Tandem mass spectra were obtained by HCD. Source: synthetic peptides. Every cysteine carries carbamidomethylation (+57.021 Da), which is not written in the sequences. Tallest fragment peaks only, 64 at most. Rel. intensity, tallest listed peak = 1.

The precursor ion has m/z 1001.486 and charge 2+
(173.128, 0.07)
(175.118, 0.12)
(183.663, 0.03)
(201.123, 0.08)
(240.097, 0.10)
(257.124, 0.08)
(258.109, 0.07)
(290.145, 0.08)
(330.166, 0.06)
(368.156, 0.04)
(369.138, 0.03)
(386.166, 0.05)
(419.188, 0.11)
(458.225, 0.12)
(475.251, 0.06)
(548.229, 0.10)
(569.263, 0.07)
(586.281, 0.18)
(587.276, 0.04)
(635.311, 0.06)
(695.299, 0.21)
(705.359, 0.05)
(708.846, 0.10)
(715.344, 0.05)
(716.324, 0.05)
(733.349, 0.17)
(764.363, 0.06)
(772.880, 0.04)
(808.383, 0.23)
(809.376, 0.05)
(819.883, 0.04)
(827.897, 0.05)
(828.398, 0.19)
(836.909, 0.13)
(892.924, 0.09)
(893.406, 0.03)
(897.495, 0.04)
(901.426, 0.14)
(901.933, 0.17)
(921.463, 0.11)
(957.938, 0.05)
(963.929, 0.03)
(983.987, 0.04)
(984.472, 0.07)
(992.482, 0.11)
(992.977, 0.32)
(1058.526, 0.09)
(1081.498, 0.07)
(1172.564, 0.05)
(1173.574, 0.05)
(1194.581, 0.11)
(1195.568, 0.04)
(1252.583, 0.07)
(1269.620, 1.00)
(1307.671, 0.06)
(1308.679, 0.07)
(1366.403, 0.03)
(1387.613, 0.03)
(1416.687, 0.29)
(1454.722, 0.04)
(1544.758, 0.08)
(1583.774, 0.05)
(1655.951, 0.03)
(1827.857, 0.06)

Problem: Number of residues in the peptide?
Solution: Length: 16 residues.

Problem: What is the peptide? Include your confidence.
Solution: SLEQQFPNHLLFEEDR
Confidence: 99%
Competing matches: nothing close

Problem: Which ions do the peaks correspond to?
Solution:
ion	m/z
a2	173.128
y1	175.118
b2	201.123
internal EQ-H2O	240.097
internal QQ	257.124
internal EQ	258.109
y2	290.145
b3	330.166
internal EQQ-H2O	368.156
internal EQQ	386.166
y3	419.188
b4	458.225
y4	548.229
b5-NH3	569.263
b5	586.281
y10^2+	635.311
y5	695.299
a6	705.359
y11^2+	708.846
b6-H2O	715.344
b6-NH3	716.324
b6	733.349
y12-NH3^2+	764.363
y12^2+	772.880
y6	808.383
y13-H2O^2+	827.897
y13-NH3^2+	828.398
y13^2+	836.909
y14-NH3^2+	892.924
y14^2+	901.426
y14^2+ 13C	901.933
y7	921.463
precursor-H2O^2+	992.482
precursor-NH3^2+	992.977
y8	1058.526
b9	1081.498
y9	1172.564
y9 13C	1173.574
b10	1194.581
y10-NH3	1252.583
y10	1269.620
b11	1307.671
b11 13C	1308.679
y11	1416.687
b12	1454.722
y12	1544.758
b13	1583.774
b15	1827.857